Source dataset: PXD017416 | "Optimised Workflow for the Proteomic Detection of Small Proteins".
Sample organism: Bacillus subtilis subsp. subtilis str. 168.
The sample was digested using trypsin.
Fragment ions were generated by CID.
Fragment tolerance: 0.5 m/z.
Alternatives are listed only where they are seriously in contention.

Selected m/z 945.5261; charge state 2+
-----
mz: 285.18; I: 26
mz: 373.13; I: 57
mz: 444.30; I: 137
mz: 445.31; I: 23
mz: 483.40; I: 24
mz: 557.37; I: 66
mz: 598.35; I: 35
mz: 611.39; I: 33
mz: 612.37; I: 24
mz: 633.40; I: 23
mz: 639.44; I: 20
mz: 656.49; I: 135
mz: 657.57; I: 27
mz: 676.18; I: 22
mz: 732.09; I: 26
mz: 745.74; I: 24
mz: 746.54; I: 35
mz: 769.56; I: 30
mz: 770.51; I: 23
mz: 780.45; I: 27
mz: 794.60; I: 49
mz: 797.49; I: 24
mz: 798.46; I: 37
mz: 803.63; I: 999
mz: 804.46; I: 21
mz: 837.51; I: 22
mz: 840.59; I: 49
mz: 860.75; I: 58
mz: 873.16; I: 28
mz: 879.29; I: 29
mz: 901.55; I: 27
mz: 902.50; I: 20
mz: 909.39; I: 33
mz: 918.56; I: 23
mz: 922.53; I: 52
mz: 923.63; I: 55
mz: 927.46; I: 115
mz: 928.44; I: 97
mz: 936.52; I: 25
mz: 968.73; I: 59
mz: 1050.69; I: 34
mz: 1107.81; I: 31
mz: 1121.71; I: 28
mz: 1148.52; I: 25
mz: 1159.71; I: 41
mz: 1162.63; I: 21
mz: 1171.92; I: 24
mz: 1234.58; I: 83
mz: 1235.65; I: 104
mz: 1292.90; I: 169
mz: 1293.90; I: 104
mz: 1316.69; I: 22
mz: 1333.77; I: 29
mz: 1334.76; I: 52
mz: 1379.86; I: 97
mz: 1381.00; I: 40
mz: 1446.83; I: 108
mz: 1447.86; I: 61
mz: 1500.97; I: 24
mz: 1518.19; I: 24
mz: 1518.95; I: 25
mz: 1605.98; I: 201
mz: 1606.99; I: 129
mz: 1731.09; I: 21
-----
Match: [+57.0215]-INPESPNIQAIVIAPTR - probable
PTMs: carbamidomethylation on the N-terminus
Elemental formula: C83H140N24O26
Calculated monoisotopic mass: 1889.0371 Da
Error: +0.3 ppm
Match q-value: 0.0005
Precursor neutral mass: 1889.038 Da
Residues the ladder does not order: P3-E4, P6-I8, P15-R17
Peak annotations: y_3 at 373.13; y_4 at 444.30; y_5 at 557.37; y_6 at 656.49; y_7 at 769.56; y_8 at 840.59; y_9 at 968.73; y_12 at 1292.90; y_13 at 1379.86; y_15 at 1605.98; y_15 2+ at 803.63; y_16 2+ at 860.75; b_2 at 285.18; b_5 at 598.35; b_8 at 922.53; b_9 at 1050.69; b_10 at 1121.71; b_11 at 1234.58; b_12 at 1333.77; b_13 at 1446.83; y_6-NH3 at 639.44; b_12-NH3 at 1316.69; b_14-NH3 at 1500.97; a_4 at 483.40; y_4 isotope at 445.31; y_6 isotope at 657.57; y_12 isotope at 1293.90; y_13 isotope at 1381.00; b_13 isotope at 1447.86; y_15 isotope at 1606.99